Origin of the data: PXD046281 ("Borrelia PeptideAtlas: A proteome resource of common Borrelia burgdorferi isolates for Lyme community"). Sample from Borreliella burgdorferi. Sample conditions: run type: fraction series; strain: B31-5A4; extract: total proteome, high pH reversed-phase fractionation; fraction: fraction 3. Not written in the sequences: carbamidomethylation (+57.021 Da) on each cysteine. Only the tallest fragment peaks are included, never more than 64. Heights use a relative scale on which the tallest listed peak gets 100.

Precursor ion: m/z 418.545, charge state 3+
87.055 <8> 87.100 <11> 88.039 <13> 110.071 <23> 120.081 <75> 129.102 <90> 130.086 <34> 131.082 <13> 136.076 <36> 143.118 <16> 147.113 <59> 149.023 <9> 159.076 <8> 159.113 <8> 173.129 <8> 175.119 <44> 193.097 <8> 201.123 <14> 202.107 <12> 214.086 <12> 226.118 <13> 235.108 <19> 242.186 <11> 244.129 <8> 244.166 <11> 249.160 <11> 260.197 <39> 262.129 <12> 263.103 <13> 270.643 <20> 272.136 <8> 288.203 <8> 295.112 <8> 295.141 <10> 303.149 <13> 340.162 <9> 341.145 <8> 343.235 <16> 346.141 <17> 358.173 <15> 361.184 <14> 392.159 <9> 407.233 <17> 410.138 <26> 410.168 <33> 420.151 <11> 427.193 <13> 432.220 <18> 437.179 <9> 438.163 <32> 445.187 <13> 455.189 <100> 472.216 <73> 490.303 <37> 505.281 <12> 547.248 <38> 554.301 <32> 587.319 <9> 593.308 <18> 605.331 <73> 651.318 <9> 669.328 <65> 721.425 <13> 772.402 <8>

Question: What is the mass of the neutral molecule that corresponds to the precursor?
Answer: Take the m/z, subtract 1.00728, multiply what remains by 3, and you get 1252.613 Da.

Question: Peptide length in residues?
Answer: A total of 10 residues.

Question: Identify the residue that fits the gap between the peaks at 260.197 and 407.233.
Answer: A difference of 147.036 is observed; it matches methionine (M) with oxidation, residue mass 147.035.

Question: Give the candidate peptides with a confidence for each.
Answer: KDNNIDFM(ox)LK - 0.99

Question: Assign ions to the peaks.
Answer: 147.113: y1, 260.197: y2, 407.233: y3, 554.301: y4, 669.328: y5, 244.129: b2, 358.173: b3, 472.216: b4, 129.102: y1-18, 130.086: y1-17, 242.186: y2-18, 343.235: y3-64, 490.303: y4-64, 605.331: y5-64, 651.318: y5-18, 226.118: b2-18, 340.162: b3-18, 341.145: b3-17, 455.189: b4-17, 410.138: int. DFM(ox), 87.055: imm(N), 88.039: imm(D), 120.081: imm(F)